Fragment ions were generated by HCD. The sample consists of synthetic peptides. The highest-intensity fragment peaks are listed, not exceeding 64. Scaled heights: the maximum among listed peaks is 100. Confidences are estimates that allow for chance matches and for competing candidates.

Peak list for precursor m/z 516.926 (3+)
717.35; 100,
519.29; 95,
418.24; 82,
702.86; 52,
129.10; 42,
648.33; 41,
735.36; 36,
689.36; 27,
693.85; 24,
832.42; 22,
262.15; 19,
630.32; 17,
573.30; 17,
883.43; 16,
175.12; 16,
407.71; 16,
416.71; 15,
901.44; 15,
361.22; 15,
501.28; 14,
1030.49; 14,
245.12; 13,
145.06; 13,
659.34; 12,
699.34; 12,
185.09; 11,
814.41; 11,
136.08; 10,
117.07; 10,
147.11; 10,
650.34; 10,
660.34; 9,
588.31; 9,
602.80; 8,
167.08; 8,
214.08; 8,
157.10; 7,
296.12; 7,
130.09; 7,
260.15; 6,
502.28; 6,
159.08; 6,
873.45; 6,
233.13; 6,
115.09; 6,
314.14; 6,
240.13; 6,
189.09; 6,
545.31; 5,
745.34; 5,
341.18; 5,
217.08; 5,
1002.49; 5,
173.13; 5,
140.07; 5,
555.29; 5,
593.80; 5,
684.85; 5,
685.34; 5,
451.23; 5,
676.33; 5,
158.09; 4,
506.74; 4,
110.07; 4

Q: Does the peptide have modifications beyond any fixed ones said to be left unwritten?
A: No reportable modification.

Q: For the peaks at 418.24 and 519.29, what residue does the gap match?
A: Gap 101.05: threonine (T), residue mass 101.05.

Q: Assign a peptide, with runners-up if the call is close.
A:
  GSSLRSEPSETGVSR, very strong

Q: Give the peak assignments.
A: {"y1": 175.12, "y2": 262.15, "y3": 361.22, "y4": 418.24, "y5": 519.29, "y5^2+": 260.15, "y6": 648.33, "y7": 735.36, "y8": 832.42, "y8^2+": 416.71, "y11^2+": 602.80, "y12^2+": 659.34, "y13^2+": 702.86, "b2": 145.06, "b5": 501.28, "b6": 588.31, "b7": 717.35, "b8": 814.41, "b8^2+": 407.71, "b9": 901.44, "b9^2+": 451.23, "b10": 1030.49, "y1-NH3": 158.09, "y2-NH3": 245.12, "y6-H2O": 630.32, "y11-H2O^2+": 593.80, "y12-H2O^2+": 650.34, "y13-H2O^2+": 693.85, "b3-H2O": 214.08, "b7-H2O": 699.34, "b9-H2O": 883.43, "b10-H2O^2+": 506.74, "a2": 117.07, "a7": 689.36, "a10": 1002.49, "int(GV-CO)": 129.10, "int(GV)": 157.10, "int(TG)": 159.08, "int(PS-H2O)": 167.08, "int(PS)": 185.09, "int(SE-CO)": 189.09, "int(SE)": 217.08, "int(SEP-H2O)": 296.12, "int(SEP)": 314.14}

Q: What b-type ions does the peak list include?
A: b2, b5, b6, b7, b8, b9 and b10.